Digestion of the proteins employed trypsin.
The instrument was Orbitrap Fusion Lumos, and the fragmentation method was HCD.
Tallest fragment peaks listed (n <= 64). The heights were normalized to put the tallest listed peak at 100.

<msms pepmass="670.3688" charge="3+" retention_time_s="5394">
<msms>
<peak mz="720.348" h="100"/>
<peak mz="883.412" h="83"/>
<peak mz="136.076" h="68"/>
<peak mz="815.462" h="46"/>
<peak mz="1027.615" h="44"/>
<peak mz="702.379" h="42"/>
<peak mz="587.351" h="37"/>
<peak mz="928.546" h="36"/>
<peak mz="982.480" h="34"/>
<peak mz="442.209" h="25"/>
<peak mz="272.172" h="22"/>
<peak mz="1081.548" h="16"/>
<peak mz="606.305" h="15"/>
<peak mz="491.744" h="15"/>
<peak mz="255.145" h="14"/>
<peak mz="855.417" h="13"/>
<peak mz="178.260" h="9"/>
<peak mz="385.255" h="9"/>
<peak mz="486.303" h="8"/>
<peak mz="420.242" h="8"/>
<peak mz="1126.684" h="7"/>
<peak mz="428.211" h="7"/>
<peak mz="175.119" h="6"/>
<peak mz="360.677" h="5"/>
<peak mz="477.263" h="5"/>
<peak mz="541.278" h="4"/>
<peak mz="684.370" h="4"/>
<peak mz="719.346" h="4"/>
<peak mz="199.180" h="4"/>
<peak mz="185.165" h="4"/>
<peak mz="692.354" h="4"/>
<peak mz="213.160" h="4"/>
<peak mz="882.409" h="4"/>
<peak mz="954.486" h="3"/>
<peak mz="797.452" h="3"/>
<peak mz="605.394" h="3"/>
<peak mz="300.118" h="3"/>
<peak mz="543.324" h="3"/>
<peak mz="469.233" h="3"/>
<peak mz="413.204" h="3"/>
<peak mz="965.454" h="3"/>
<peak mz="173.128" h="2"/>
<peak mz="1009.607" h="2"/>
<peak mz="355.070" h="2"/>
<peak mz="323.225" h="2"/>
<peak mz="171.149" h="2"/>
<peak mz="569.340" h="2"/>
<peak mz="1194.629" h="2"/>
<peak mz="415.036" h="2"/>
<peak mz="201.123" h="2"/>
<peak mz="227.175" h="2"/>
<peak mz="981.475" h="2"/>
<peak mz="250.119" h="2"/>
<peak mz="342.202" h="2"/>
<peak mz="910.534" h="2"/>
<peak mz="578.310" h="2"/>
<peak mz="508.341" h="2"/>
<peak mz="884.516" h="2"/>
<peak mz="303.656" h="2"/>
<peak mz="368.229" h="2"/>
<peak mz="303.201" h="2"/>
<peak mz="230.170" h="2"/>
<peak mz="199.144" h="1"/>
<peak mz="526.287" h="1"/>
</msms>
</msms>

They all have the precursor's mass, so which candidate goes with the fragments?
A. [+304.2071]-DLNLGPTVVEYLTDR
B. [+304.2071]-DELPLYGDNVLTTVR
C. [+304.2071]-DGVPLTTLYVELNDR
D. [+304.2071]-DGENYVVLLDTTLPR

Option D, [+304.2071]-DGENYVVLLDTTLPR. Count the b and y ions that match: 2 for A, 2 for B, 3 for C and 18 for D.

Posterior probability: 0.99
Ion assignments: 136.076 is immonium Y, 171.149 is internal VV-CO, 175.119 is y1, 185.165 is internal VL-CO, 199.144 is internal VV, 199.180 is internal LL-CO, 213.160 is internal VL, 227.175 is internal LL, 255.145 is y2-NH3, 272.172 is y2, 342.202 is internal LLD, 368.229 is y3-NH3, 385.255 is y3, 420.242 is b1, 477.263 is b2, 486.303 is y4, 569.340 is y5-H2O, 578.310 is a3, 587.351 is y5, 606.305 is b3, 684.370 is y6-H2O, 692.354 is a4, 702.379 is y6, 720.348 is b4, 797.452 is y7-H2O, 815.462 is y7, 855.417 is a5, 883.412 is b5, 910.534 is y8-H2O, 928.546 is y8, 954.486 is a6, 965.454 is b6-NH3, 982.480 is b6, 1009.607 is y9-H2O, 1027.615 is y9, 1081.548 is b7, 1126.684 is y10, 1194.629 is b8